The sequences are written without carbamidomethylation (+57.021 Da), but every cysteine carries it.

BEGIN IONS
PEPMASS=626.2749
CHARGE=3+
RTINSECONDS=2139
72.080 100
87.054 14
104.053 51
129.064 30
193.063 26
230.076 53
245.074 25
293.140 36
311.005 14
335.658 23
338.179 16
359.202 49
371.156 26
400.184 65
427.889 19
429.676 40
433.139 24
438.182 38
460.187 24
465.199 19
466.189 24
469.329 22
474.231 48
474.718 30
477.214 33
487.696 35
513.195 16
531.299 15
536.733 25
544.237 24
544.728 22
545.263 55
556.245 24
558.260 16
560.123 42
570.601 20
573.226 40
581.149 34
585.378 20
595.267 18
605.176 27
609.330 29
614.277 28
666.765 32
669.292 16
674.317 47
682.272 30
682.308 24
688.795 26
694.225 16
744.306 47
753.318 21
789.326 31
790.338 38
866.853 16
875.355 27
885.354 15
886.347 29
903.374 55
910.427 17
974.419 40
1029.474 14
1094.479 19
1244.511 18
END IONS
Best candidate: AGMTHVM[Oxidation]MVNDEADSPR (65%); alternatively AGM[Oxidation]THVMMVNDEADSPR (30%)
Same sequence; the site is what is uncertain.
Assignments, assuming the first: imm(V) = 72.08 | imm(N) = 87.05 | imm(M) = 104.05 | b2 = 129.06 | internal THV = 338.18 | y3 = 359.20 | internal ADSP = 371.16 | b8 2+ = 438.18 | internal MVND = 460.19 | y4 = 474.23 | internal VM[Oxidation]MV = 477.21 | b10 2+ = 544.73 | y5 = 545.26 | b12 2+ = 666.77 | y6 = 674.32 | b7 = 744.31 | y7 = 789.33 | b8 = 875.36 | y8-H2O = 885.35 | y8-NH3 = 886.35 | y8 = 903.37 | b9-CH4SO = 910.43 | b9 = 974.42

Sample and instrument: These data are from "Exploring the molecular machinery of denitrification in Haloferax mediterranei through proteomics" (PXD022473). The material is from Haloferax mediterranei ATCC 33500. Recorded for this sample: strain: R-4 (ATCC 33500); material: membrane fraction (detergent micelles); genotype: wild type; treatment: anaerobic with 50 mM nitrate (denitrifying); time: 6 days anaerobic incubation; medium: 20% salt water with 0.5% yeast extract; extract: Triton X-100 solubilised membrane proteins; method: reversed-phase peptide LC, positive ESI QTOF, Auto MS/MS. The digest was prepared with trypsin. Peptide fragmentation: CID.